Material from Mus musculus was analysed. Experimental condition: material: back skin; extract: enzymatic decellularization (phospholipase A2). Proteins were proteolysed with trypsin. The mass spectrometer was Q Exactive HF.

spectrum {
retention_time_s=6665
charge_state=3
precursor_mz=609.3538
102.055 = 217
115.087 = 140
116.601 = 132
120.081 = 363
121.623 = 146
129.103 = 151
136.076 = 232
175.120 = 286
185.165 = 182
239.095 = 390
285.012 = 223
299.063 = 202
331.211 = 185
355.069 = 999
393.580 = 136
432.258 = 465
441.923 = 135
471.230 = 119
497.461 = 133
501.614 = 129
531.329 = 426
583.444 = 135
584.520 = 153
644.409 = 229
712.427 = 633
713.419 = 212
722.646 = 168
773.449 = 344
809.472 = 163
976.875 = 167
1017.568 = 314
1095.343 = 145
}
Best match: KELIDLPPFEIVTGVR 99%
Mods: none; Theoretical neutral mass: 1825.0349 Da; Protein match: C->U-editing enzyme APOBEC-2 (Apobec2, Q9WV35); Protein's organism: Mus musculus; Specificity: one end was not made by the enzyme; Residues the ladder does not order: K1-L6, P8-F9, G14-V15
Fragment annotation: E immonium at 102.055, F immonium at 120.081, y1+ at 175.120, y3+ at 331.211, y4+ at 432.258, y5+ at 531.329, y6+ at 644.409, b6+ at 712.427, y7+ at 773.449, b7+ at 809.472, y9+ at 1017.568